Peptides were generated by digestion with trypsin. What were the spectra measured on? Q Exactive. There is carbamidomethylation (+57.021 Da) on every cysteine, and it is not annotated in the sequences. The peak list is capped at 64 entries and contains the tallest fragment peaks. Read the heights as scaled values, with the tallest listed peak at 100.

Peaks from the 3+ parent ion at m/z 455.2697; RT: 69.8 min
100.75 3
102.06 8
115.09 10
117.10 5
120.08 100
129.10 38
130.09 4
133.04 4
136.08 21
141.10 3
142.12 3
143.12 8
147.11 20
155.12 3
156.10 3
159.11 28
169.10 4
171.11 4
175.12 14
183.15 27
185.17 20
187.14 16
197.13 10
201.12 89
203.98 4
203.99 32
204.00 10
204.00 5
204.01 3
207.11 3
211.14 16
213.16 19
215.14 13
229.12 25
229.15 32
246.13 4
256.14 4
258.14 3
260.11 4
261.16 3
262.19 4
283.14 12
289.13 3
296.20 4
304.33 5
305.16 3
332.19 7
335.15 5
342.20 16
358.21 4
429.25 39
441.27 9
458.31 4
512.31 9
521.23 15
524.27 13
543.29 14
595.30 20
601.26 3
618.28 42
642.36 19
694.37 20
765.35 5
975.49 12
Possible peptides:
#1 DILVAPIVNPGQK: 99%
Neutral mass: 1362.787 Da
Peak assignments:
y1-H2O	129.10
y1-NH3	130.09
y1	147.11
a2	201.12
b2	229.12
y2-NH3	258.14
internal PGQ	283.14
y3	332.19
b3	342.20
y4	429.25
b4	441.27
b5	512.31
y5	543.29
y6	642.36